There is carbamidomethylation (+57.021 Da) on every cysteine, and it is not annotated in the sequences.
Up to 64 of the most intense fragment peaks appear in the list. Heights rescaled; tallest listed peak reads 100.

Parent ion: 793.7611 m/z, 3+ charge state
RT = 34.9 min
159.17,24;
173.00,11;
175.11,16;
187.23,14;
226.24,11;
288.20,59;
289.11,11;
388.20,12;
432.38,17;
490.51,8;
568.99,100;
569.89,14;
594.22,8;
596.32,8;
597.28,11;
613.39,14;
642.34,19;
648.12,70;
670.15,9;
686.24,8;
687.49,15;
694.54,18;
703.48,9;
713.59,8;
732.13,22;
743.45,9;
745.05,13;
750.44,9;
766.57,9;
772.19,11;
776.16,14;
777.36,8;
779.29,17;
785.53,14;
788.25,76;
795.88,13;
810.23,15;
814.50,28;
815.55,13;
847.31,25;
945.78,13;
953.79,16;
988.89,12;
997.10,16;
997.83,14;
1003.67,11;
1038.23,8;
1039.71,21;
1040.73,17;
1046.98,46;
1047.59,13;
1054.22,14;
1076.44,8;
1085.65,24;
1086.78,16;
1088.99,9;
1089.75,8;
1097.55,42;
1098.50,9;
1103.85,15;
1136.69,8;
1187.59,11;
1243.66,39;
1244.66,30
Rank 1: SVSLSGRPTAETGPPKATPQEIR [0.99]
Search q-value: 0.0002 | Taxon: Methylorubrum extorquens | Residues the ladder does not order: S1-V2, S3-L4, G6-R7, P8-E11, P15-K16, P19-E21
Fragment assignments: 159.17 (a2), 175.11 (y1), 187.23 (b2), 288.20 (y2), 568.99 (y10++), 597.28 (y11++), 613.39 (b13-H2O++), 642.34 (y5), 648.12 (y12++), 687.49 (b7), 743.45 (y6), 814.50 (y7), 815.55 (y7 isotope), 847.31 (y16++), 953.79 (y18++), 997.10 (y19++), 1039.71 (y9), 1040.73 (y9 isotope), 1046.98 (b21++), 1085.65 (b11), 1086.78 (b11 isotope), 1097.55 (y21++), 1136.69 (y10), 1243.66 (b13), 1244.66 (b13 isotope)

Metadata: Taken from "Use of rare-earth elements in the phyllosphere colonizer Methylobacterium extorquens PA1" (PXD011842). Species sampled: Methylorubrum extorquens PA1. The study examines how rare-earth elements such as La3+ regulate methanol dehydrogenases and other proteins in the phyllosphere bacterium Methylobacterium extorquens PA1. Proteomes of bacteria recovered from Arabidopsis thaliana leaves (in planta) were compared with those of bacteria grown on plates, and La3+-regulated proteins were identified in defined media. Digestion of the proteins employed trypsin. Instrument: Orbitrap Fusion, HCD. Fragment m/z values are accurate only to about 0.5.